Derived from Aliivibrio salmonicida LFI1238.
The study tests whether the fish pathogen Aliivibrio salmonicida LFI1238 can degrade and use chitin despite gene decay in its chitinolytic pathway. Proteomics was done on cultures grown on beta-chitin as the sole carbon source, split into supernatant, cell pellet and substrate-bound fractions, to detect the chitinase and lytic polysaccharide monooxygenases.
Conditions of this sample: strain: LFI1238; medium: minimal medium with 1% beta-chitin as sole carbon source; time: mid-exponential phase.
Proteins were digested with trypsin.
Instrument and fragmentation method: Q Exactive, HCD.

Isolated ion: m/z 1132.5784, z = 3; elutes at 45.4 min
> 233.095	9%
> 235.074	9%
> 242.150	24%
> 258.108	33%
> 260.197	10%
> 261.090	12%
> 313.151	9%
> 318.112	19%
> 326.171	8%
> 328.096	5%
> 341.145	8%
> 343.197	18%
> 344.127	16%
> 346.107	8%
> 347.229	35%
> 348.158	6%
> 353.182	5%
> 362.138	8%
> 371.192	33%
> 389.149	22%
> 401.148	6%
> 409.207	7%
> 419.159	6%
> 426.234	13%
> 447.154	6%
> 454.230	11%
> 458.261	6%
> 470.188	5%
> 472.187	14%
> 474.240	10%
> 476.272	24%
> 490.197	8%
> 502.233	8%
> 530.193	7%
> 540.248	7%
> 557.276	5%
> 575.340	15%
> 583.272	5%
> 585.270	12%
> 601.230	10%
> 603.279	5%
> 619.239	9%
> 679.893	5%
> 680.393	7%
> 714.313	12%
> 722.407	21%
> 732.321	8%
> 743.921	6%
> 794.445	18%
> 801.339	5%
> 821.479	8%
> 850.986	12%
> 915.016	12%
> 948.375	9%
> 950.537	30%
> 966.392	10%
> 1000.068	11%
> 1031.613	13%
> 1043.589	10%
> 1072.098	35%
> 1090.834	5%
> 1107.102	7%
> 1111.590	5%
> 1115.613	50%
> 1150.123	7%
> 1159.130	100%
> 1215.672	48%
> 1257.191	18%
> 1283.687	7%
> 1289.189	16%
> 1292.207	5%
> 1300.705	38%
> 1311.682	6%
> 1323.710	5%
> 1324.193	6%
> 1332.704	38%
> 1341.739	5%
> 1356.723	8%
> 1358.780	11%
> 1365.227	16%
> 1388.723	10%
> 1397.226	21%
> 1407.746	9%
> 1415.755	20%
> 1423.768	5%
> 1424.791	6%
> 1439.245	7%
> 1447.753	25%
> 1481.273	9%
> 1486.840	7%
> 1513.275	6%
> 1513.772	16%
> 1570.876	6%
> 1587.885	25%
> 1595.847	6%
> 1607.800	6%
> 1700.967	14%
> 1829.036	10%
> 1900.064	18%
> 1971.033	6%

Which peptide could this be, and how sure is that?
{"IAGEMTESM(ox)LSSGSVAQITQGNRPIVFVESIK": 0.99}

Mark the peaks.
233.095 -> MT internal | 235.074 -> SM(ox) internal | 242.150 -> b(3) | 258.108 -> AGE internal | 260.197 -> y(2) | 261.090 -> EM internal | 318.112 -> GEM internal | 343.197 -> a(4) | 344.127 -> EMT-H2O internal | 347.229 -> y(3) | 348.158 -> SM(ox)L internal | 353.182 -> b(4)-H2O | 362.138 -> EMT internal | 371.192 -> b(4) | 389.149 -> AGEM internal | 419.159 -> GEMT internal | 458.261 -> y(4)-H2O | 474.240 -> a(5) | 476.272 -> y(4) | 502.233 -> b(5) | 575.340 -> y(5) | 585.270 -> b(6)-H2O | 603.279 -> b(6) | 679.893 -> y(12)^2+ | 680.393 -> y(12)^2+ isotope | 714.313 -> b(7)-H2O | 722.407 -> y(6) | 732.321 -> b(7) | 743.921 -> y(13)^2+ | 794.445 -> y(14)^2+ | 801.339 -> b(8)-H2O | 821.479 -> y(7) | 850.986 -> y(15)^2+ | 915.016 -> y(16)^2+ | 948.375 -> b(9)-H2O | 950.537 -> y(17)^2+ | 966.392 -> b(9) | 1000.068 -> y(18)^2+ | 1031.613 -> y(9) | 1043.589 -> y(19)^2+ | 1072.098 -> y(20)^2+ | 1107.102 -> y(21)-NH3^2+ | 1115.613 -> y(21)^2+ | 1150.123 -> y(22)-H2O^2+ | 1159.130 -> y(22)^2+ | 1215.672 -> y(23)^2+ | 1257.191 -> y(24)-CH4SO^2+ | 1289.189 -> y(24)^2+ | 1300.705 -> y(25)-CH4SO^2+ | 1323.710 -> y(25)-H2O^2+ | 1324.193 -> y(25)-NH3^2+ | 1332.704 -> y(25)^2+ | 1358.780 -> y(12) | 1365.227 -> y(26)-CH4SO^2+ | 1388.723 -> y(26)-NH3^2+ | 1397.226 -> y(26)^2+ | 1415.755 -> y(27)-CH4SO^2+ | 1439.245 -> y(27)-NH3^2+ | 1447.753 -> y(27)^2+ | 1481.273 -> y(28)-CH4SO^2+ | 1486.840 -> y(13) | 1513.275 -> y(28)^2+ | 1513.772 -> y(28)^2+ isotope | 1587.885 -> y(14) | 1700.967 -> y(15) | 1829.036 -> y(16) | 1900.064 -> y(17)